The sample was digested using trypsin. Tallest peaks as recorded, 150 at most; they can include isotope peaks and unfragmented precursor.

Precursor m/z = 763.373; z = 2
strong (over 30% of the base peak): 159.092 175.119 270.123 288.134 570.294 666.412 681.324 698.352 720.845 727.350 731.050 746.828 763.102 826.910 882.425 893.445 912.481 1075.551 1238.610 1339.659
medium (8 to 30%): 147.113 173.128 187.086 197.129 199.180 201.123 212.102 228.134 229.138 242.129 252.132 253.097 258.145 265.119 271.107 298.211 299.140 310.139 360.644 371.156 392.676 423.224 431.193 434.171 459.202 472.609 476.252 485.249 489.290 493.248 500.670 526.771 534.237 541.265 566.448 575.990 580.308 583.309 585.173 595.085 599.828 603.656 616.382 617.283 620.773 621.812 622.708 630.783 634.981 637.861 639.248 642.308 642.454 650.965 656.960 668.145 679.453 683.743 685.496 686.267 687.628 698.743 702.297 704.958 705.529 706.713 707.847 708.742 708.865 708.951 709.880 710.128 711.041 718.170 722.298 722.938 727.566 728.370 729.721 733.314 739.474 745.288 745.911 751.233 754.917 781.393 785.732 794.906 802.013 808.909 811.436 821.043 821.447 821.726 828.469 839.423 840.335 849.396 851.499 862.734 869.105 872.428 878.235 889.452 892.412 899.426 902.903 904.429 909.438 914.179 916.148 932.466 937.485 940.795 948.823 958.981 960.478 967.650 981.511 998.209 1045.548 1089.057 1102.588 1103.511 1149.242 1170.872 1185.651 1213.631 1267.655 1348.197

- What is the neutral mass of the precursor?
  From (m/z − 1.00728) × 2 we get 1524.731 Da.

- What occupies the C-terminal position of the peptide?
  It is lysine (K).

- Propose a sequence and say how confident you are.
  WTYYTLQFFEK
Assignment confidence: firm
Also possible: none in contention

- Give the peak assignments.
  147.113 y(1); 423.224 y(3); 570.294 y(4); 698.352 y(5); 811.436 y(6); 912.481 y(7); 1075.551 y(8); 1238.610 y(9); 1339.659 y(10); 288.134 b(2); 1103.511 b(8); 258.145 y(2)-H2O; 681.324 y(5)-NH3; 270.123 b(2)-H2O; 541.265 YYTL internal; 159.092 imm. W